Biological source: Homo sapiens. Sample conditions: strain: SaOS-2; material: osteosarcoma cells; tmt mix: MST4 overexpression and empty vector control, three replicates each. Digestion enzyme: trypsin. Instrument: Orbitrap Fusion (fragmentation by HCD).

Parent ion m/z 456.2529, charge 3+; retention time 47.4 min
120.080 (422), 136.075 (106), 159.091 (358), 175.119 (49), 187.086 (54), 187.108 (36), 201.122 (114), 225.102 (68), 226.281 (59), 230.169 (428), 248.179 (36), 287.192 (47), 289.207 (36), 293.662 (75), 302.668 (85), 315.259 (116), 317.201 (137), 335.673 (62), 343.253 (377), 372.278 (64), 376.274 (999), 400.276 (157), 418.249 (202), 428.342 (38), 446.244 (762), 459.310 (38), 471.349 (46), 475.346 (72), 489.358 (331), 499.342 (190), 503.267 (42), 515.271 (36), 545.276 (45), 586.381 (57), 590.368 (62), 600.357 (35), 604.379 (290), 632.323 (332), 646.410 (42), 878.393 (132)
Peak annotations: 376.27 -> y1 +K[TMT6plex] | 489.36 -> y2 +L | 604.38 -> y3 +D | 317.20 -> b1 +[TMT6plex]-S | 446.24 -> b2 +E | 632.32 -> b3 +W | 878.39 -> b5 +MD | 471.35 -> y2-H2O | 289.21 -> a1 | 418.25 -> a2 | 159.09 -> immonium W | 230.17 -> cleaved tag
Peptide call: [TMT6plex]-SEWMDLK[TMT6plex] [confident, 99%]
PTMs: a TMT 6/10/11-plex tag on the N-terminus and a TMT 6/10/11-plex tag on K7 | Monoisotopic mass: 1365.7368 Da | Matched intensity: 61% | Source protein: La-related protein 7 (LARP7, Q4G0J3) | Residues: 382-388 | Protein's organism: Homo sapiens | Stretches of unproven order: none